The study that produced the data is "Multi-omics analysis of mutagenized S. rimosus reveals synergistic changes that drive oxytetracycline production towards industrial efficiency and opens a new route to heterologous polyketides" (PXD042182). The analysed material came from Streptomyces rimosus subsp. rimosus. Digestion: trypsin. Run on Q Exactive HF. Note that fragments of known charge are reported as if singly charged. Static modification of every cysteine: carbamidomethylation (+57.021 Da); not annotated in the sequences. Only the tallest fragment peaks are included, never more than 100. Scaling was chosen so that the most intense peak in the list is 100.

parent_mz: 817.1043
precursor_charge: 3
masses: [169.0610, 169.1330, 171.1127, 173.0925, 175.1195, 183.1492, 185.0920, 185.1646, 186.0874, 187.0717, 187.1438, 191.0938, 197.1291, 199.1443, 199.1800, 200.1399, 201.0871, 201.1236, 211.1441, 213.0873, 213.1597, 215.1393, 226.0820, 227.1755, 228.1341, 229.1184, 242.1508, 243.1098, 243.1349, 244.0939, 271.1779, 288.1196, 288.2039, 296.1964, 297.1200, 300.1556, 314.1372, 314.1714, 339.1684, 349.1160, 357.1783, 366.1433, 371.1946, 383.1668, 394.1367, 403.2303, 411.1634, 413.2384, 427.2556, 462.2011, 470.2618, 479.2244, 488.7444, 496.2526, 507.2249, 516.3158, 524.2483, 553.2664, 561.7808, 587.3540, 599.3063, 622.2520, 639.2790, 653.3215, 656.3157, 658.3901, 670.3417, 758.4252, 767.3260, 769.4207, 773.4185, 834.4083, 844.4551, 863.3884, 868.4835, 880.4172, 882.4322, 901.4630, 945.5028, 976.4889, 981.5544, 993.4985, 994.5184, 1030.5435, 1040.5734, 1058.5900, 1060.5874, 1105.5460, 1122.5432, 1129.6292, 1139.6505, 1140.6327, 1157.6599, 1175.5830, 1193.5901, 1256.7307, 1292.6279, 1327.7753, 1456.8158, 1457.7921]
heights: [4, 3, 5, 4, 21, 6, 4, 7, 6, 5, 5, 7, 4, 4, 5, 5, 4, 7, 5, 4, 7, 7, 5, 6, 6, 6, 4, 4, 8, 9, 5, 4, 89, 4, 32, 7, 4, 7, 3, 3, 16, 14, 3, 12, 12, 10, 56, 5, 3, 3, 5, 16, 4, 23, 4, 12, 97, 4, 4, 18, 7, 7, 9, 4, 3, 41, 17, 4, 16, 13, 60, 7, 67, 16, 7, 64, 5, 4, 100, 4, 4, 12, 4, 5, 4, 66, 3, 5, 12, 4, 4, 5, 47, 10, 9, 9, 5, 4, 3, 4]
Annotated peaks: 175.1195 is y1 | 288.2039 is y2 | 403.2303 is y3 | 516.3158 is y4 | 587.3540 is y5 | 658.3901 is y6 | 773.4185 is y7 | 844.4551 is y8 | 945.5028 is y9 | 1058.5900 is y10 | 1157.6599 is y11 | 1256.7307 is y12 | 1327.7753 is y13 | 1456.8158 is y14 | 169.0610 is b2 | 297.1200 is b3 | 411.1634 is b4 | 524.2483 is b5 | 639.2790 is b6 | 767.3260 is b7 | 880.4172 is b8 | 993.4985 is b9 | 1122.5432 is b10 | 1193.5901 is b11 | 271.1779 is y2-NH3 | 1040.5734 is y10-H2O | 1139.6505 is y11-H2O | 1140.6327 is y11-NH3 | 394.1367 is b4-NH3 | 507.2249 is b5-NH3 | 622.2520 is b6-NH3 | 863.3884 is b8-NH3 | 976.4889 is b9-NH3 | 1175.5830 is b11-H2O | 383.1668 is a4 | 496.2526 is a5 | 171.1127 is internal-AV | 173.0925 is internal-TA | 185.1646 is internal-VL-CO | 186.0874 is internal-GQ | 187.0717 is internal-AD | 187.1438 is internal-LT-CO | 197.1291 is internal-LT-H2O | 199.1443 is internal-VV | 199.1800 is internal-LL-CO | 200.1399 is internal-NI-CO | 201.0871 is internal-EA | 201.1236 is internal-ID-CO | 213.1597 is internal-VL | 215.1393 is internal-LT | 227.1755 is internal-LL | 228.1341 is internal-NI | 229.1184 is internal-ID | 242.1508 is internal-QL | 243.1098 is internal-QN | 243.1349 is internal-LE | 244.0939 is internal-DQ | 288.1196 is internal-TAD | 300.1556 is internal-EAV | 314.1714 is internal-LEA | 357.1783 is internal-IDQ | 371.1946 is internal-DAAL | 413.2384 is internal-LEAV | 427.2556 is internal-LLEA | 470.2618 is internal-IDQL
Putative peptide: (pyro)-QGQNIDQLLEAVVLTADAALDLR
Assignment confidence: secure, 99%
PTMs: cyclisation to pyroglutamate on the N-terminus
Formula: C106H177N29O37
Monoisotopic mass: 2448.2860 Da
Bonds covered: 21 of 22
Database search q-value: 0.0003
Protein: Translation initiation factor IF-2 (infB, A0ABY3YYQ4)
Location: 662-684
Taxon: Streptomyces rimosus